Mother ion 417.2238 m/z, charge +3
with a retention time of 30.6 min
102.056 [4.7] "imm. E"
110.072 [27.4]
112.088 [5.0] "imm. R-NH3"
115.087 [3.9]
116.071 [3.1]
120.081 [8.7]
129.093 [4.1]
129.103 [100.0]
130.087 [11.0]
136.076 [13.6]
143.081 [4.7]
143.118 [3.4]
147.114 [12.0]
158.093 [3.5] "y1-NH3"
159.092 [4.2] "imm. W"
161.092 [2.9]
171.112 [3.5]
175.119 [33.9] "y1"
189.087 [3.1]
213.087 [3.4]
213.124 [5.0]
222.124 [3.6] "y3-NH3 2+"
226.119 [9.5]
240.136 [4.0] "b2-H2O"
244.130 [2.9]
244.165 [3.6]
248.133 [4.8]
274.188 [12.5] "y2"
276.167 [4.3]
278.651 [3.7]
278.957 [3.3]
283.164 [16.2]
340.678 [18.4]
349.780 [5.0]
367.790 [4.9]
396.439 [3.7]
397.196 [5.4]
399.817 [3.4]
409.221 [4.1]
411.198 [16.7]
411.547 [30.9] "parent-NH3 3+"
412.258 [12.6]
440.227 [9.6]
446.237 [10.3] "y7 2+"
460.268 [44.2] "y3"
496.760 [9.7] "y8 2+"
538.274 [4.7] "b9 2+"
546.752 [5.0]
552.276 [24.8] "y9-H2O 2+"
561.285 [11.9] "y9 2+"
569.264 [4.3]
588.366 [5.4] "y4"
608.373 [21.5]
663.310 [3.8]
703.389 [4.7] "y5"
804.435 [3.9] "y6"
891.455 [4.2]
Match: KETSTDKWVR, high, 99%
Mods: none
Elemental formula: C54H88N16O18
Calculated mass: 1248.6463 Da
Cleavages seen: 9 of 9
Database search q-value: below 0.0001

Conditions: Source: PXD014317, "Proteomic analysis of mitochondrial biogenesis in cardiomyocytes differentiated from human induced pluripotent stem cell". Species listed for the study: Homo sapiens and Mus musculus. Experimental condition: material: iPSC-derived cardiomyocytes; time: day 39 of differentiation; extract: mitochondria-enriched protein extract. Cleavage enzyme: trypsin. Instrument of acquisition: Q Exactive.